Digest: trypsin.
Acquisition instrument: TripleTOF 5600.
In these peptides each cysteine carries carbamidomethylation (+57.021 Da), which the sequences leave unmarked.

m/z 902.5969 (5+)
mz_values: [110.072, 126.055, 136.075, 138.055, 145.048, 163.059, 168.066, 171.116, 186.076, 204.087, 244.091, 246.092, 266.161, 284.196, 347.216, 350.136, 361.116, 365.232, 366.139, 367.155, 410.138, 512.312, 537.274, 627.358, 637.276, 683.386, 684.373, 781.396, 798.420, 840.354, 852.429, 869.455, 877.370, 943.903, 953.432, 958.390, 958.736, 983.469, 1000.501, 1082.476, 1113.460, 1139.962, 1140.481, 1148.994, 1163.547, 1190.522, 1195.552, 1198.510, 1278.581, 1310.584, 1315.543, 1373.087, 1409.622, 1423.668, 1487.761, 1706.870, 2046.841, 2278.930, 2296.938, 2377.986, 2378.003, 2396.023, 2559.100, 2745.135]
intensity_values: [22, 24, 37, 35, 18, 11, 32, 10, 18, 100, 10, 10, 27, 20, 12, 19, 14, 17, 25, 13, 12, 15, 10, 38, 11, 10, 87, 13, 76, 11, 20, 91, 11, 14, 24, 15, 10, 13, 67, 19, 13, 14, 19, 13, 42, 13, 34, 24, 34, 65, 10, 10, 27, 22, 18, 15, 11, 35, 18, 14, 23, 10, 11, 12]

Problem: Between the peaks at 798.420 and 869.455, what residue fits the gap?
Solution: For a gap of 71.035, the match is alanine (A), with residue mass 71.037.

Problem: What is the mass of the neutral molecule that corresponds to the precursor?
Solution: With 1.00728 as the proton mass, (m/z − 1.00728) × 5 = 4507.948 Da.

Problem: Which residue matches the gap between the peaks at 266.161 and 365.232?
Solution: A residue mass of 99.068, that of valine (V), matches the observed gap of 99.071.

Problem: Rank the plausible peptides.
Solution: HKVGDTEGECHQLHSGNCYSVYADQLNMDYMANGPQNLR (confident)

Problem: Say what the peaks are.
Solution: y8 869.455, y6 684.373, y7 798.420, y9 1000.501, y10 1163.547, y5 627.358, immonium Y 136.075, b20-H2O 2278.930, y11 1278.581, y12 1409.622, b2 266.161, b21 2+ 1198.510, b9 953.432, b21-H2O 2378.003, immonium H 110.072, y8-NH3 852.429, b20-NH3 2+ 1140.481, internal YAD 350.136, b20 2296.938, b3 365.232, b25 3+ 958.390, b17 2+ 943.903, internal NMD 361.116, b20-H2O 2+ 1139.962, b20 2+ 1148.994, y9-NH3 983.469, b10 1113.460, y7-NH3 781.396, b3-H2O 347.216, b24 2745.135, internal MDY 410.138, b23 3+ 877.370, b22 2559.100, b18 2046.841, b5 537.274, internal DQ 244.091, b24 2+ 1373.087, b23 2+ 1315.543, internal NM 246.092, b21 2396.023

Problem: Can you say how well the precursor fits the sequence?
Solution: The theoretical m/z is 902.5958, which gives an error of +1.2 ppm.

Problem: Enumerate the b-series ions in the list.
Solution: b2, b3, b5, b9, b10, b17, b18, b20, b21, b22, b23, b24 and b25.

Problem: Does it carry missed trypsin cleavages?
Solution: 1, on the C-terminal side of K2.